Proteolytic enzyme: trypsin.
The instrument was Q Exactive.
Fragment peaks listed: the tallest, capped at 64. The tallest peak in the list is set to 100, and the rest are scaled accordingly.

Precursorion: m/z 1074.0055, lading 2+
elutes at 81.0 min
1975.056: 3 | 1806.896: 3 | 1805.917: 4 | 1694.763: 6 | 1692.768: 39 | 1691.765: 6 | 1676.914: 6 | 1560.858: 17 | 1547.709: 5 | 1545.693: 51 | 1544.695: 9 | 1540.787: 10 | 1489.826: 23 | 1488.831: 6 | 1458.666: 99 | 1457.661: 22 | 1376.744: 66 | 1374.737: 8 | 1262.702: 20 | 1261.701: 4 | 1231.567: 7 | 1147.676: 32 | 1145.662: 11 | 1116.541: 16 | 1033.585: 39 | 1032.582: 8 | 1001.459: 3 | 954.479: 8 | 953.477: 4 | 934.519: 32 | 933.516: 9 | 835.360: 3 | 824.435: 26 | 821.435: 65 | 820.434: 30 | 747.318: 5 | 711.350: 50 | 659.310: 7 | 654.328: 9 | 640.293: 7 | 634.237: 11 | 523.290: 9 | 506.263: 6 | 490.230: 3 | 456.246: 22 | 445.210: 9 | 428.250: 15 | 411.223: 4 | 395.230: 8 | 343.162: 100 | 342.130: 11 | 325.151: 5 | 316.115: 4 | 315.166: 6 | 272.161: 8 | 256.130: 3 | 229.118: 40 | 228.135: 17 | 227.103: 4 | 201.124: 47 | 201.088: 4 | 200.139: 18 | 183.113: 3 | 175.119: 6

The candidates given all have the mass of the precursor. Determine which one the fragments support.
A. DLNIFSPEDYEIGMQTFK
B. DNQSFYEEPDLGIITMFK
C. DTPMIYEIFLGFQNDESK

DLNIFSPEDYEIGMQTFK, labeled A.

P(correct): 0.99
Identified fragments: a2 (201.12); b2 (229.12); a3 (315.17); b3-18 (325.15); internal PED (342.13); b3 (343.16); y3 (395.23); a4 (428.25); b4 (456.25); y4-17 (506.26); y4 (523.29); internal PEDYE (634.24); y5 (654.33); y6 (711.35); internal PEDYEI (747.32); y7 (824.44); y8 (953.48); y9 (1116.54); y10 (1231.57); y12 (1457.66); y13 (1544.70); y14 (1691.77)